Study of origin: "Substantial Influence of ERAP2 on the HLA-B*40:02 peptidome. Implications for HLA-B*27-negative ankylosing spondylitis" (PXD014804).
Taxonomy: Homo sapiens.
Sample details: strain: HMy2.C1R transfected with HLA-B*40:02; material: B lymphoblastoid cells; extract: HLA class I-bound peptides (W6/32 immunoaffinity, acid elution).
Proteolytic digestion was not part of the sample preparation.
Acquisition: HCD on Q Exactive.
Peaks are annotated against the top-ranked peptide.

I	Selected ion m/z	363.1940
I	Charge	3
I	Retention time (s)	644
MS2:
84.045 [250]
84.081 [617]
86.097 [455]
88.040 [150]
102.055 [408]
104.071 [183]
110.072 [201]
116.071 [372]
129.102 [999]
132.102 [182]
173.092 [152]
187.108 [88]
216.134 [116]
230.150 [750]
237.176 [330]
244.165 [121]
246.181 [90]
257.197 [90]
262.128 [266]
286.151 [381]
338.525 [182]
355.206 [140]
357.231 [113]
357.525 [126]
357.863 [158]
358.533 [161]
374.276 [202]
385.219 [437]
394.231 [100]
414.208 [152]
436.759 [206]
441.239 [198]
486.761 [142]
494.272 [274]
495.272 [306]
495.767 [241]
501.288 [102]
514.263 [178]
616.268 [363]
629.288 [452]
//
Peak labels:
84.045 → immonium E-H2O
84.081 → immonium K-NH3
88.040 → immonium D
102.055 → immonium E
116.071 → y1
230.150 → y4(2+)
244.165 → y2
286.151 → b2
385.219 → b3
486.761 → b8(2+)
514.263 → b4
629.288 → b5
Possible identities:
#1 REVEDSKKP, very likely
Bonds covered: 6 of 8
Protein match: Cytohesin-1 (CYTH1, Q15438)
Position in protein: 313-321
Order not fixed by the main ion series: R1-E2, S6-K7